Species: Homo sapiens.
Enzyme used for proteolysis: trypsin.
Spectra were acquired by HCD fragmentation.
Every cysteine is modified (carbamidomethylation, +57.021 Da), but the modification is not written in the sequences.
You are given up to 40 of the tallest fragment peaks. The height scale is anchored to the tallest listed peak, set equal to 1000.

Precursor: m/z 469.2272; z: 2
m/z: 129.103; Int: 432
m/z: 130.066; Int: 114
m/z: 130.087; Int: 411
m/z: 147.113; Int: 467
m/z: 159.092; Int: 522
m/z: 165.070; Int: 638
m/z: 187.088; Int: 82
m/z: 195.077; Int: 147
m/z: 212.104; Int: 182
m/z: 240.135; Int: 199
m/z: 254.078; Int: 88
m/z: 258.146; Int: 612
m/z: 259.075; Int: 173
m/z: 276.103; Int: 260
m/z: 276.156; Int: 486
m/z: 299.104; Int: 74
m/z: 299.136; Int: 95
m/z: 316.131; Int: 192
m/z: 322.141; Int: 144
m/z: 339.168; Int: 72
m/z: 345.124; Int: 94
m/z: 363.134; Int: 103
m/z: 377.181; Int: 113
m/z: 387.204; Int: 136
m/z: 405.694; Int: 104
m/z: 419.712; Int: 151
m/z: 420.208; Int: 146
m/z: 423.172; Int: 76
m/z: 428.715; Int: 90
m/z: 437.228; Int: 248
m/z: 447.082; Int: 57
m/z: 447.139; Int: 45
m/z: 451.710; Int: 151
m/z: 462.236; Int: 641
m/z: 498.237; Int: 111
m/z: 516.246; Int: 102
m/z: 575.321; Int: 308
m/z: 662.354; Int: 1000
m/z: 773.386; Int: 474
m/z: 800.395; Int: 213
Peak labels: 147.113 (y1); 276.156 (y2); 462.236 (y3); 575.321 (y4); 662.354 (y5); 276.103 (b2); 363.134 (b3); 129.103 (y1-H2O); 130.087 (y1-NH3); 258.146 (y2-H2O); 773.386 (y6-NH3); 212.104 (b2-CH4SO); 259.075 (b2-NH3); 299.136 (b3-CH4SO); 345.124 (b3-H2O); 437.228 (parent-CH4SO(2+)); 316.131 (internal WE); 387.204 (internal SLW); 516.246 (internal SLWE); 159.092 (immonium W)
Candidate sequences:
1. M(+15.99)QSLWEK - 99%
Modifications: oxidation on M1
Elemental formula: C41H64N10O13S
Calculated monoisotopic mass: 936.4375 Da
Precursor mass error: +2.5 ppm
Explained intensity: 71%
Measured neutral mass: 936.440 Da
Residues the ladder does not order: M1-Q2